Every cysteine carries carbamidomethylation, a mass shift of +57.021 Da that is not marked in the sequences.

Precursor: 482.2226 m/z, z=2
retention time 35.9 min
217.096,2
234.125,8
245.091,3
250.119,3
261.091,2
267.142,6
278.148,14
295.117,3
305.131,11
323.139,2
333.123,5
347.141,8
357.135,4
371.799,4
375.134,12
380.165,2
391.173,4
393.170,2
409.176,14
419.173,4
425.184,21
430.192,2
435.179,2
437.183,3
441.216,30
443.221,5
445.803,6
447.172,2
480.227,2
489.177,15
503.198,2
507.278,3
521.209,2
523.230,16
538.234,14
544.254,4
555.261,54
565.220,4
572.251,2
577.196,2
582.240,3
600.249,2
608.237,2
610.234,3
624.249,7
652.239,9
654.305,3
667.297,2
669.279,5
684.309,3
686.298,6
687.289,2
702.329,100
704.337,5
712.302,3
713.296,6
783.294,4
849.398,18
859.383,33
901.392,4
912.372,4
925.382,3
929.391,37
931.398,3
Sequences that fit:
1) NFFNYMK - 0.99
Formula: C46H62N10O11S; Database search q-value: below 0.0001; Precursor neutral mass: 962.431 Da; Stretches of unproven order: M6-K7
Fragment ions: y3 +YMK 441.22; y4 +N 555.26; y5 +F 702.33; y6 +F 849.40; b4 523.23; b5 +Y 686.30; y4-NH3 538.23; b2-NH3 245.09; b3-H2O 391.17; a2 234.13; int(FNY) 425.18; int(FFNY) 572.25

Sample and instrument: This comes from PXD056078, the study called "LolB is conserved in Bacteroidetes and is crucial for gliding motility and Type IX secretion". The sample derives from Flavobacterium johnsoniae. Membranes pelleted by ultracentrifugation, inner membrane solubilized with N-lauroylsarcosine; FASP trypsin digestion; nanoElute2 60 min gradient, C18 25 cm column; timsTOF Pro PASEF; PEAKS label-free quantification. The proteins underwent trypsin digestion. Recorded on timsTOF Pro.